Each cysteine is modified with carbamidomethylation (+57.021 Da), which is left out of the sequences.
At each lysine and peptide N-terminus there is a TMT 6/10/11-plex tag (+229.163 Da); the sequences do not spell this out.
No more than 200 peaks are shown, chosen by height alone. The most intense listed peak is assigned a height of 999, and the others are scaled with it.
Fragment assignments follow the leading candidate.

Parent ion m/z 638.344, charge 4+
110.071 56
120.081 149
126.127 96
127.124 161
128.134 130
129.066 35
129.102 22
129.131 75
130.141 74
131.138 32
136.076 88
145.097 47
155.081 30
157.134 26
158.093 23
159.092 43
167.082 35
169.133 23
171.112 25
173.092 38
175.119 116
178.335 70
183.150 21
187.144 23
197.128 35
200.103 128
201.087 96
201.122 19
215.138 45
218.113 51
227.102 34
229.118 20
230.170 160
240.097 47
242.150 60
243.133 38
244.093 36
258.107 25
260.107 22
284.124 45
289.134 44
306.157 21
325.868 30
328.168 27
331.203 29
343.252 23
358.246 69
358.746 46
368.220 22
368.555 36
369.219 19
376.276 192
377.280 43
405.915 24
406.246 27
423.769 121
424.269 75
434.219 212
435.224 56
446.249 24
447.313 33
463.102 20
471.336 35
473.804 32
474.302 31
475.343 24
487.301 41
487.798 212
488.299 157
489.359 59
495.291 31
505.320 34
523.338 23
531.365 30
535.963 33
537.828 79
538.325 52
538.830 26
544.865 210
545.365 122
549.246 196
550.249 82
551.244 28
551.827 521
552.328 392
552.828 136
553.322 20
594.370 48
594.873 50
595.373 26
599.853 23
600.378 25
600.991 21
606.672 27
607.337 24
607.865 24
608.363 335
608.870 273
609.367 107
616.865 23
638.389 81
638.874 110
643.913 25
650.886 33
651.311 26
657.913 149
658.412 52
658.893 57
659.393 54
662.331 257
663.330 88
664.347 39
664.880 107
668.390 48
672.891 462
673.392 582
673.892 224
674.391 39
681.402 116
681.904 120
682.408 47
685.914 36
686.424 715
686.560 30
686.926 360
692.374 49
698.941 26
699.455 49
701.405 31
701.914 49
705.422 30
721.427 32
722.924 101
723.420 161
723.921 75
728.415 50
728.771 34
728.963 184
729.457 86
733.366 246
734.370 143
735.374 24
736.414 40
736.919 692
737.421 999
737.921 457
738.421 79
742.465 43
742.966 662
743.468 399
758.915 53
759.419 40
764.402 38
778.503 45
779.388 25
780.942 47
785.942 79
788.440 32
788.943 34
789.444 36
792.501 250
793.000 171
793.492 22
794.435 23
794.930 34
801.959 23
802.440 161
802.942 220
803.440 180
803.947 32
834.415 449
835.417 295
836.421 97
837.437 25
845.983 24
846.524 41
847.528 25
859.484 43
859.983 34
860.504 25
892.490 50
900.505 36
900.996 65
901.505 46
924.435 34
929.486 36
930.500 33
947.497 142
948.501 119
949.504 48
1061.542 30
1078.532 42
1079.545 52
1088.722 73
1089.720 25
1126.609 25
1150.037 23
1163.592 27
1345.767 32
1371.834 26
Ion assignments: 175.119: y1 +R; 306.157: y2 +M; 434.219: y3 +Q; 549.246: y4 +D; 662.331: y5 +L; 733.366: y6 +A; 834.415: y7 +T; 947.497: y8 +L; 1078.532: y9 +M; 358.246: b2(2+) +QK; 846.524: b3 +M; 423.769: b3(2+); 487.798: b4(2+) +Q; 551.827: b5(2+) +Q; 608.363: b6(2+) +L; 672.891: b7(2+) +E; 736.919: b8(2+) +Q; 802.440: b9(2+) +M; 158.093: y1-17; 289.134: y2-17; 929.486: y8-18; 599.853: b6-17(2+); 900.505: b11-18(2+); 900.996: b11-17(2+); 230.170: tag ion; 126.127: reporter; 127.124: reporter; 128.134: reporter; 129.131: reporter; 130.141: reporter; 131.138: reporter; 358.746: b2(2+) 13C; 424.269: b3(2+) 13C; 435.224: y3 13C; 488.299: b4(2+) 13C; 550.249: y4 13C; 552.328: b5(2+) 13C; 552.828: b5(2+) 13C2; 608.870: b6(2+) 13C; 609.367: b6(2+) 13C2; 663.330: y5 13C; 673.392: b7(2+) 13C; 673.892: b7(2+) 13C2; 674.391: b7(2+) 13C3; 734.370: y6 13C; 735.374: y6 13C2; 737.421: b8(2+) 13C; 737.921: b8(2+) 13C2; 738.421: b8(2+) 13C3; 802.942: b9(2+) 13C; 803.440: b9(2+) 13C2; 803.947: b9(2+) 13C3; 835.417: y7 13C; 836.421: y7 13C2; 847.528: b3 13C; 901.505: b11-17(2+) 13C; 948.501: y8 13C; 949.504: y8 13C2; 1079.545: y9 13C
Proposed peptides:
1. QKMQQLEQMLTALDQMR (almost certain)
PTMs: only the fixed ones | Calculated monoisotopic mass: 2549.3534 Da | Share of listed intensity explained: 54% | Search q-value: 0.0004 | Source protein: Signal transducer and activator of transcription 3 (STAT3, P40763) | Position in protein: 198-214 | Taxon: Homo sapiens | Observed mass: 2549.347 Da

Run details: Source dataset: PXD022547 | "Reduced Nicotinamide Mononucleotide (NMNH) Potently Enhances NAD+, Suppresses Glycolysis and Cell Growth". Sample source (organism): Homo sapiens. The sample: material: cultured cells. Cleavage enzyme: trypsin. The instrument was Orbitrap Fusion Lumos, and the fragmentation method was HCD.